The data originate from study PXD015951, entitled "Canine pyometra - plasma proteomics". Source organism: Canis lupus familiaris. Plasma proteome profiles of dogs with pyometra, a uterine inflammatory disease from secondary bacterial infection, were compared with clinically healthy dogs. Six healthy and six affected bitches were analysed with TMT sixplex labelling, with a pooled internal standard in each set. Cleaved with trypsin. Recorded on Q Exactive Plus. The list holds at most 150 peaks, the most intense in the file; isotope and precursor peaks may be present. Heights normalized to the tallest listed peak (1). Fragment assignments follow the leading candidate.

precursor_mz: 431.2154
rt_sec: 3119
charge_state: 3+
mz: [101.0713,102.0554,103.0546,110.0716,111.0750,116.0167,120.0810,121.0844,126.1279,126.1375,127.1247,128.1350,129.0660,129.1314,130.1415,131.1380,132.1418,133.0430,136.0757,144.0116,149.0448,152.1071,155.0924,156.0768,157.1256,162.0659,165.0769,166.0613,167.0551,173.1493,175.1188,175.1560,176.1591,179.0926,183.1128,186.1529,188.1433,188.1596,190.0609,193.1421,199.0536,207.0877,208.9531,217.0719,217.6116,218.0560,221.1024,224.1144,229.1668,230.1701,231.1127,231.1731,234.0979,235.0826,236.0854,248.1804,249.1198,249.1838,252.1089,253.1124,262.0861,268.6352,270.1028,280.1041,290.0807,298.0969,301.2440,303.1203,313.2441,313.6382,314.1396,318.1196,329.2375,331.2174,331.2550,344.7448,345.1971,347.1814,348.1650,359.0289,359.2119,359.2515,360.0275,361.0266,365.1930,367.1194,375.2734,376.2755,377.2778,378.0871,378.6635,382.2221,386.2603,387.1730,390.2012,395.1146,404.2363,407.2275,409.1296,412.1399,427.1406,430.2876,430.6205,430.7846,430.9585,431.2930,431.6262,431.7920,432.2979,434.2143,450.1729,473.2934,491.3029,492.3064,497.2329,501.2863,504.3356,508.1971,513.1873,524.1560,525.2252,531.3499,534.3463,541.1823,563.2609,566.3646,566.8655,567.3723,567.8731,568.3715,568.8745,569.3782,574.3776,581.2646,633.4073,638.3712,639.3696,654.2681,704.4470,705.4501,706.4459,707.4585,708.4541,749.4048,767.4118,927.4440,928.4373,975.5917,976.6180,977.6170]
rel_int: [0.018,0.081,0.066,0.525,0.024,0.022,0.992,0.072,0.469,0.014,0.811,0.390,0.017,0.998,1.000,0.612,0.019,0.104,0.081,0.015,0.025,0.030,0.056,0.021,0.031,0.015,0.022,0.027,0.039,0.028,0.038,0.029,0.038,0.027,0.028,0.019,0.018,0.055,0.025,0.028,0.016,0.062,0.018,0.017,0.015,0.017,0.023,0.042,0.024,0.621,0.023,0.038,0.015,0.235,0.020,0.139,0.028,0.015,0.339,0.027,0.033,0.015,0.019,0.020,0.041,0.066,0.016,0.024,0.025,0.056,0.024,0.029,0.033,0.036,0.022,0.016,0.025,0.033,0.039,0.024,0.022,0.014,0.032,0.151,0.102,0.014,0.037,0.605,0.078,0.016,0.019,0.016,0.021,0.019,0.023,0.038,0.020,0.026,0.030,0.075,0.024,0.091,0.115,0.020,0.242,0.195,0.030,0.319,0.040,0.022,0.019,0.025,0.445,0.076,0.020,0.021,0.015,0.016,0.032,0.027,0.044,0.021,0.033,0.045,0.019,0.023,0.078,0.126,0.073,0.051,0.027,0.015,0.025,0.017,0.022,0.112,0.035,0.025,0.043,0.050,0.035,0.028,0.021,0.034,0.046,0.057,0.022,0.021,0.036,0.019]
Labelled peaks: imm. E (102.06), imm. H (110.07), imm. H+i (111.08), imm. F (120.08), imm. F+i (121.08), reporter ion (126.13), reporter ion (127.12), reporter ion (128.14), reporter ion (129.13), reporter ion (130.14), reporter ion (131.14), reporter ion+i (132.14), imm. C(cam) (133.04), int(NH-CO) (224.11), tag ion (230.17), tag ion+i (231.17), int(NH) (252.11), int(NH)+i (253.11), int(C(+57.02)E-CO) (262.09), int(HC(+57.02)-CO) (270.10), int(C(+57.02)E) (290.08), int(HC(+57.02)) (298.10), b3-H2O (347.18), b3-NH3 (348.17), y1-NH3 (359.25), b3 (365.19), y1 (376.28), y1+i (377.28), int(HC(+57.02)E-H2O) (409.13), int(NHC(+57.02)) (412.14), int(HC(+57.02)E) (427.14), b7-NH3^2 (450.17), y2-H2O (473.29), y2 (491.30), y2+i (492.31), b4-NH3 (508.20), b4 (525.23), int(NHC(+57.02)E) (541.18), y7-NH3^2 (581.26), y3 (638.37), y3+i (639.37), b5 (654.27), y4-H2O (749.40), y4 (767.41), y5 (927.44)
Best hit: INHC(+57.02)EFDK(+229.16) - 99%
Mods: carbamidomethylation on C4 and a TMT 6/10/11-plex tag on K8 | Chemical formula: C53[13C]4H87N14[15N]O17S | Precursor mass error: +1.1 ppm | Backbone bonds with an ion: 5 of 7 | Precursor neutral mass: 1290.624 Da